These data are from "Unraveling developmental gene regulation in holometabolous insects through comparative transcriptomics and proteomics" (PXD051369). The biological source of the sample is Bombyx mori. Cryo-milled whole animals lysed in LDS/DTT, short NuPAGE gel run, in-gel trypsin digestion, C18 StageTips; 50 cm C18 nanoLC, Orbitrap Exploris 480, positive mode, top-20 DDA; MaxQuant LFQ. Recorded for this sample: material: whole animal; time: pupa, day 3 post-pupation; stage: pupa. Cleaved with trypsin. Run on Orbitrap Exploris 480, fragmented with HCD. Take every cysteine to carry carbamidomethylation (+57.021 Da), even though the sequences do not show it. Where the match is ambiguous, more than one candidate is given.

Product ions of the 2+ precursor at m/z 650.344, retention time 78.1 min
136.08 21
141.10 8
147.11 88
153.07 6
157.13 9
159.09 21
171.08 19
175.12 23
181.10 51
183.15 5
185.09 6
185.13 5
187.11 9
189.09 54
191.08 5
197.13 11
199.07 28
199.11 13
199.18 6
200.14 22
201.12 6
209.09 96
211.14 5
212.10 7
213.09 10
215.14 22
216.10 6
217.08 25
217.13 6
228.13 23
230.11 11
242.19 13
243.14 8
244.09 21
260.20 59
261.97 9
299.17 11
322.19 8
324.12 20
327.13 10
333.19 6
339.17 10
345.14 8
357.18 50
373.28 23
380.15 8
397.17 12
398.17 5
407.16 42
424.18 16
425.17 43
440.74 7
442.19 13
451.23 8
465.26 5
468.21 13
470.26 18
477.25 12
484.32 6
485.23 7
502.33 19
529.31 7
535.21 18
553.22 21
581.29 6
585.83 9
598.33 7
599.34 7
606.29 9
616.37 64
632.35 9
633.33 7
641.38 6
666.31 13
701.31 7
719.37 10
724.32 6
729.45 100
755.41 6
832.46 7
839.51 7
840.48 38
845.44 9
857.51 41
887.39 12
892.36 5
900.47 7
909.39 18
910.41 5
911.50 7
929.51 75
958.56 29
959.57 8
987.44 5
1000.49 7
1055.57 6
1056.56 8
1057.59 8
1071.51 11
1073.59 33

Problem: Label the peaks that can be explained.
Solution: 147.11 [y1 +K], 260.20 [y2 +L], 373.28 [y3 +I], 502.33 [y4 +E], 616.37 [y5 +N], 729.45 [y6 +L], 857.51 [y7 +Q], 958.56 [y8 +T], 1073.59 [y9 +D], 585.83 [y10 2+ +P], 242.19 [y2-H2O], 484.32 [y4-H2O], 599.34 [y5-NH3], 840.48 [y7-NH3], 1055.57 [y9-H2O], 1056.56 [y9-NH3], 209.09 [b2-H2O], 324.12 [b3-H2O], 425.17 [b4-H2O], 553.22 [b5-H2O], 666.31 [b6-H2O], 909.39 [b8-H2O], 199.11 [a2], 185.09 [internal-PD-CO], 189.09 [internal-DT-CO], 199.07 [internal-DT-H2O], 200.14 [internal-LN-CO], 212.10 [internal-TQ-H2O], 213.09 [internal-PD], 215.14 [internal-EI-CO], 216.10 [internal-NE-CO], 217.08 [internal-DT], 228.13 [internal-LN], 230.11 [internal-TQ], 243.14 [internal-EI], 244.09 [internal-NE], 327.13 [internal-DTQ-H2O], 339.17 [internal-LNE-H2O], 345.14 [internal-DTQ], 357.18 [internal-LNE], 442.19 [internal-PDTQ], 470.26 [internal-LNEI], 485.23 [internal-QLNE]

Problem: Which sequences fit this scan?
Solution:
* EPDTQLNEILK	0.99

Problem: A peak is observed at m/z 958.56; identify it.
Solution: The ion y8 gives the peak at m/z 958.56; it corresponds to the last 8 residues (TQLNEILK), charge 1+.

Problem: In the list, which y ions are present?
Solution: y1, y2, y3, y4, y5, y6, y7, y8, y9 and y10.

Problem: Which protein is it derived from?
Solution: long-chain-fatty-acid--CoA ligase (A0A8R2DND5), residues 236 to 246; number of other genes with the same peptide: 5.

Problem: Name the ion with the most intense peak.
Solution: That's y6 at m/z 729.45, in other words the last 6 residues (LNEILK), charge 1+.